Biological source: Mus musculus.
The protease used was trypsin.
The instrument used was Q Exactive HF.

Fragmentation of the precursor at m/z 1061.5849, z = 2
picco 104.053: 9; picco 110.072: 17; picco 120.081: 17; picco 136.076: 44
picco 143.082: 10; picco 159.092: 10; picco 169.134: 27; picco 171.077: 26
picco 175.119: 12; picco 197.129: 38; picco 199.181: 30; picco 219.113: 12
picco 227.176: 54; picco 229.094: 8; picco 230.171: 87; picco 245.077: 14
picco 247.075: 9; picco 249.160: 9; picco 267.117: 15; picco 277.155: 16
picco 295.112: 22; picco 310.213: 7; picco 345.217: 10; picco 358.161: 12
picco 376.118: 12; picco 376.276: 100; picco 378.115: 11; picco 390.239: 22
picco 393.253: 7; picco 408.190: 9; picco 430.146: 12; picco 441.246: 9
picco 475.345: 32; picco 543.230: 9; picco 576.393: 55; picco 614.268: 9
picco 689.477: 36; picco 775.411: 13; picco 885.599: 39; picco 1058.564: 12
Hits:
  ILYMMDEINNPVLTVK(+229.16) (confidence 90%)
Mods: a TMT 6/10/11-plex tag on K16 | Molecular formula: C93[13C]4H161N20[15N]O27S2 | Monoisotopic mass: 2121.1417 Da | Explained intensity: 78% | Precursor neutral mass: 2121.155 Da | Order taken from the database: M4-N10, P11-V12
Labelled peaks:
picco 104.053: 9 [imm M]; picco 110.072: 17 [?]; picco 120.081: 17 [?]; picco 136.076: 44 [imm Y]
picco 143.082: 10 [?]; picco 159.092: 10 [?]; picco 169.134: 27 [internal PV-CO]; picco 171.077: 26 [?]
picco 175.119: 12 [?]; picco 197.129: 38 [internal PV]; picco 199.181: 30 [a2]; picco 219.113: 12 [?]
picco 227.176: 54 [b2]; picco 229.094: 8 [internal NN]; picco 230.171: 87 [intact tag]; picco 245.077: 14 [internal DE]
picco 247.075: 9 [internal MD]; picco 249.160: 9 [internal LY-CO]; picco 267.117: 15 [internal YM-CO]; picco 277.155: 16 [internal LY]
picco 295.112: 22 [internal YM]; picco 310.213: 7 [internal PVL]; picco 345.217: 10 [?]; picco 358.161: 12 [internal DEI]
picco 376.118: 12 [internal MDE]; picco 376.276: 100 [y1]; picco 378.115: 11 [internal MMD]; picco 390.239: 22 [b3]
picco 393.253: 7 [?]; picco 408.190: 9 [?]; picco 430.146: 12 [?]; picco 441.246: 9 [?]
picco 475.345: 32 [y2]; picco 543.230: 9 [?]; picco 576.393: 55 [y3]; picco 614.268: 9 [?]
picco 689.477: 36 [y4]; picco 775.411: 13 [?]; picco 885.599: 39 [y6]; picco 1058.564: 12 [?]